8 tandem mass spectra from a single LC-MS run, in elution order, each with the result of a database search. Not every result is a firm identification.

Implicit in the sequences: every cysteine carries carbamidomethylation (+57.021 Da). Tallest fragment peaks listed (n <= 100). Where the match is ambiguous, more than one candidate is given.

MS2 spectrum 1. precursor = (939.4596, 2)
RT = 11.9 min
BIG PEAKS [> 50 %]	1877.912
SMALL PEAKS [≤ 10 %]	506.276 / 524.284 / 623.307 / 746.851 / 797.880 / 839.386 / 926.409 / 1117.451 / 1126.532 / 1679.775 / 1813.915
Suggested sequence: VVSTHEVTVSTDTM[Oxidation]LDK 90%
Labelled peaks:
m/z 1877.91: precursor
m/z 1679.78: y15
m/z 839.39: y7
m/z 524.28: b5
m/z 1126.53: y10
m/z 926.41: y8
m/z 506.28: b5-H2O
m/z 623.31: y5

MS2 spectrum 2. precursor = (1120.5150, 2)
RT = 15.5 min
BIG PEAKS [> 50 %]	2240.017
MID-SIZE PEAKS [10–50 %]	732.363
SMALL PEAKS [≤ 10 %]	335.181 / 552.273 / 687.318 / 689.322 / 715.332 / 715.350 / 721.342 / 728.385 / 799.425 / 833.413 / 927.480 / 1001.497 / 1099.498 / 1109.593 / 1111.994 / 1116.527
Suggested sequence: NHPCVIAWSSGNEVPEQGMK 60%
Labelled peaks:
m/z 2240.02: precursor
m/z 689.32: y6
m/z 721.34: b6
m/z 335.18: y3
m/z 1111.99: precursor-NH3(2+)

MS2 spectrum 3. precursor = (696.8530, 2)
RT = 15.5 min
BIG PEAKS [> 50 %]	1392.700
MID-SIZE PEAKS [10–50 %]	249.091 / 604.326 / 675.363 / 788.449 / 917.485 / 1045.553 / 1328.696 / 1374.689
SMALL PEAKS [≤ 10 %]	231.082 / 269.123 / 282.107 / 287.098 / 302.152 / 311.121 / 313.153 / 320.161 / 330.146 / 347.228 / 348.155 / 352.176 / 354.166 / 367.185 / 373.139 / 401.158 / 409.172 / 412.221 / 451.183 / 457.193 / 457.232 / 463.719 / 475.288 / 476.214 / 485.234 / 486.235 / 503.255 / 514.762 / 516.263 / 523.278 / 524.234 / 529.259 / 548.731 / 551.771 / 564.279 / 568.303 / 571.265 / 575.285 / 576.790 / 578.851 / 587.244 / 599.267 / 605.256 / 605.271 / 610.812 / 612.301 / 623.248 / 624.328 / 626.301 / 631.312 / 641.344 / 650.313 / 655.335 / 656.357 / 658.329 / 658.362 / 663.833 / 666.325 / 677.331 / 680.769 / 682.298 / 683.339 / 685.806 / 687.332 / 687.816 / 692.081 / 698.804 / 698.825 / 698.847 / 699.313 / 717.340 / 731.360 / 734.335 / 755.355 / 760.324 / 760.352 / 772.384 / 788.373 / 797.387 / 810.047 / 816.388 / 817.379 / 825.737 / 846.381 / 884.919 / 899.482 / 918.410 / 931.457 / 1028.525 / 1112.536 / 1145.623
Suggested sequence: M[Oxidation]TVQEIAEQSLK 99%
Labelled peaks:
m/z 1392.70: precursor
m/z 917.49: y8
m/z 1045.55: y9
m/z 675.36: y6
m/z 788.45: y7
m/z 604.33: y5
m/z 249.09: b2
m/z 348.16: b3
m/z 476.21: b4
m/z 475.29: y4
m/z 605.26: b5
m/z 1028.53: y9-NH3
m/z 918.41: b8
m/z 587.24: b5-H2O
m/z 523.28: y9(2+)
m/z 330.15: b3-H2O
m/z 347.23: y3
m/z 899.48: y8-H2O
m/z 320.16: a3
m/z 514.76: y9-NH3(2+)
m/z 231.08: b2-H2O
m/z 658.33: y6-NH3

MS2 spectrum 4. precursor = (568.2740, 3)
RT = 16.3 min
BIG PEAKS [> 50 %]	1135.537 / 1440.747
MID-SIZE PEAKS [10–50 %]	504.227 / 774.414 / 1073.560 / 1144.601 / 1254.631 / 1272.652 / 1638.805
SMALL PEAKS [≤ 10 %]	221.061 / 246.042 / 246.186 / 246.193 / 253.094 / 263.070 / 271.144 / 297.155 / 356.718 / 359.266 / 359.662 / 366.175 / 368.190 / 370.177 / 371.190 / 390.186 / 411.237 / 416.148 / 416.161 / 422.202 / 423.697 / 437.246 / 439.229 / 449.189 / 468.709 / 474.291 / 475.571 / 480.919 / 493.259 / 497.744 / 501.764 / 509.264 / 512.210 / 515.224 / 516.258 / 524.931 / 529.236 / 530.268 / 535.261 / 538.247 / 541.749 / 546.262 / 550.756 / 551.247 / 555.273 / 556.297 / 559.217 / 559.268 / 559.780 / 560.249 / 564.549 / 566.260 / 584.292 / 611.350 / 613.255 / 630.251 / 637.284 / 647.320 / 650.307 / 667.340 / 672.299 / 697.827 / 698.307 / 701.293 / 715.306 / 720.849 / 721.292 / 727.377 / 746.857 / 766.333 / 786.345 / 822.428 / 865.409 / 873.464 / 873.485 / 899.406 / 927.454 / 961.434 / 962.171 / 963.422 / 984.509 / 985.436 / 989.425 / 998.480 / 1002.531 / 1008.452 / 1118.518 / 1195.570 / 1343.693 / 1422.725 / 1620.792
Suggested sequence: DM[Oxidation]PAQAAEVYHDLVK 99%
Labelled peaks:
m/z 1440.75: y13
m/z 1272.65: y11
m/z 774.41: y6
m/z 1254.63: y11-H2O
m/z 1144.60: y10
m/z 1073.56: y9
m/z 297.16: internal PAQ
m/z 1343.69: y12
m/z 611.35: y5
m/z 439.23: internal PAQAA
m/z 1422.73: y13-H2O
m/z 1002.53: y8
m/z 873.49: y7
m/z 368.19: internal PAQA
m/z 474.29: y4
m/z 263.07: b2
m/z 359.27: y3
m/z 566.26: b6-CH4SO
m/z 437.25: y7(2+)
m/z 501.76: y8(2+)
m/z 766.33: b8-CH4SO
m/z 480.92: y13(3+)
m/z 559.22: b5
m/z 630.25: b6
m/z 984.51: y8-H2O
m/z 246.19: y2
m/z 865.41: b9-CH4SO
m/z 701.29: b7
m/z 529.24: internal EVYH
m/z 515.22: internal VYHD
m/z 493.26: y8-NH3(2+)
m/z 366.18: internal HDL
m/z 371.19: internal AAEV

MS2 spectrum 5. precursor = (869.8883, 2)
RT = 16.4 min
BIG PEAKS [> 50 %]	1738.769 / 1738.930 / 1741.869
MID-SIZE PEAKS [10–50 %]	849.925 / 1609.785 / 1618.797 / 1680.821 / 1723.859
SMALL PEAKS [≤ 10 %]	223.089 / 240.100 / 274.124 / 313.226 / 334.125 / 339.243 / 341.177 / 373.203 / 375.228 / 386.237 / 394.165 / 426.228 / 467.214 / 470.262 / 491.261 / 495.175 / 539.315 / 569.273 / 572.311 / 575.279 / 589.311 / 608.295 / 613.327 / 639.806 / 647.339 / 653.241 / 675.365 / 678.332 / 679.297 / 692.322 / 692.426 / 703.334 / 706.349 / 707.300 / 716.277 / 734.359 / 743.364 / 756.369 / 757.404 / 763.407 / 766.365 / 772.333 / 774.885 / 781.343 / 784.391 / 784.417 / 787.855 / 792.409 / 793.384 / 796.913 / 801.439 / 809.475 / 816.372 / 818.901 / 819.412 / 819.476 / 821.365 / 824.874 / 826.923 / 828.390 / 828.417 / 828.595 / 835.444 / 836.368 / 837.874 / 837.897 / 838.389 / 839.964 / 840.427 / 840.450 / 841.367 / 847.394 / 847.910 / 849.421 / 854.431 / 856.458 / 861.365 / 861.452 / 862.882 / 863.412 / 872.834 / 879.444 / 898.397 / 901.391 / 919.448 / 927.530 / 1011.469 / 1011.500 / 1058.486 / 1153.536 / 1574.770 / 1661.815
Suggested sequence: M[Oxidation]WQEHLYNMDSLR 90%
Labelled peaks:
m/z 1738.77: precursor
m/z 375.23: y3
m/z 841.37: b6
m/z 898.40: y7
m/z 861.37: precursor-NH3(2+)
m/z 1011.50: y8
m/z 787.86: y12-NH3(2+)
m/z 334.13: b2
m/z 837.90: precursor-CH4SO(2+)
m/z 703.33: y11(2+)

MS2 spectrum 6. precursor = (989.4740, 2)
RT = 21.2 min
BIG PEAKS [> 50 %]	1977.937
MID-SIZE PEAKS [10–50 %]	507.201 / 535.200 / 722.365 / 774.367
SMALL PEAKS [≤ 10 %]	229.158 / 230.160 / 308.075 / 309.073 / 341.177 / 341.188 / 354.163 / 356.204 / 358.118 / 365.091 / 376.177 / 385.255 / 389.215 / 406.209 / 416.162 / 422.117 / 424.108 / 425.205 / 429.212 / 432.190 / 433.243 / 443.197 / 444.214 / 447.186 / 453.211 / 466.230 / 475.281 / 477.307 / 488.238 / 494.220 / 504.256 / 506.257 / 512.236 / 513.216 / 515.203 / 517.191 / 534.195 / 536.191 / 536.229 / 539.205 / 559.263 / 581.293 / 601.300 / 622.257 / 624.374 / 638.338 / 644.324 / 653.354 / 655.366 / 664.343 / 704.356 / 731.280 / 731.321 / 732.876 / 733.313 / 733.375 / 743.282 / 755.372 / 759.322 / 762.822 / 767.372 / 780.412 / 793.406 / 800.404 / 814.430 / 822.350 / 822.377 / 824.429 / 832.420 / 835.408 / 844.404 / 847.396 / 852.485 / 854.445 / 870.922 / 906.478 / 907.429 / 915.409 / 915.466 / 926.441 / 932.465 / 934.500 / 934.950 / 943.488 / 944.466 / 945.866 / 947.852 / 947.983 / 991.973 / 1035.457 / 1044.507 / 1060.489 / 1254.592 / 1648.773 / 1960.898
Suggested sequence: M[Oxidation]CGGIPVIVETTAENGWK 90%
Labelled peaks:
m/z 1977.94: precursor
m/z 535.20: b5
m/z 722.37: y13(2+)
m/z 422.12: b4
m/z 731.32: b7
m/z 844.40: b8
m/z 559.26: y10-NH3(2+)
m/z 504.26: y4
m/z 308.08: b2
m/z 943.49: b9
m/z 1035.46: y9
m/z 365.09: b3
m/z 358.12: b4-CH4SO
m/z 907.43: y17-NH3(2+)
m/z 517.19: b5-H2O

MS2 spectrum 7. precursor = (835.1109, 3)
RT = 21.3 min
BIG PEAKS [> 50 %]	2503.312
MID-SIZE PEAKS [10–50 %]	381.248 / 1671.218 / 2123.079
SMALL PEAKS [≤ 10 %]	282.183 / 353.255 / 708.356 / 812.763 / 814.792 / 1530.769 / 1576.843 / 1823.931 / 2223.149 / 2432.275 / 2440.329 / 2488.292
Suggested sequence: APLVPTTPHM[Oxidation]GNANIALTEIIEGK 60%
Labelled peaks:
m/z 2503.31: precursor
m/z 2123.08: y20
m/z 381.25: b4
m/z 353.26: a4
m/z 282.18: b3
m/z 2432.28: y23
m/z 1530.77: b15
m/z 1823.93: y17

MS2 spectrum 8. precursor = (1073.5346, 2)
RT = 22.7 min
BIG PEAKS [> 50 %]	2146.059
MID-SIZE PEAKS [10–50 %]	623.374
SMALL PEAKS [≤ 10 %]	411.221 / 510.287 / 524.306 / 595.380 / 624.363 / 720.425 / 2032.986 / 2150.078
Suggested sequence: IPEALVPYFGADCIRPEQA 90%
Labelled peaks:
m/z 2146.06: precursor
m/z 623.37: b6
m/z 524.31: b5
m/z 510.29: internal PEALV
m/z 595.38: a6
m/z 411.22: b4
m/z 720.43: b7
m/z 2032.99: y18

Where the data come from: The analysed material came from Akkermansia muciniphila ATCC BAA-835. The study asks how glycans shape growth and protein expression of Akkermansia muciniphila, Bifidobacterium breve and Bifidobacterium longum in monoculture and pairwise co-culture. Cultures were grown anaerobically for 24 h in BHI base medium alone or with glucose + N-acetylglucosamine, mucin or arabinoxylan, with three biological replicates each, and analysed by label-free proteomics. The sample: strain: ATCC BAA-835; treatment: monoculture; medium: BHI base medium; material: cell pellet; time: 24 h. Digestion protease: trypsin. Acquired on timsTOF Pro.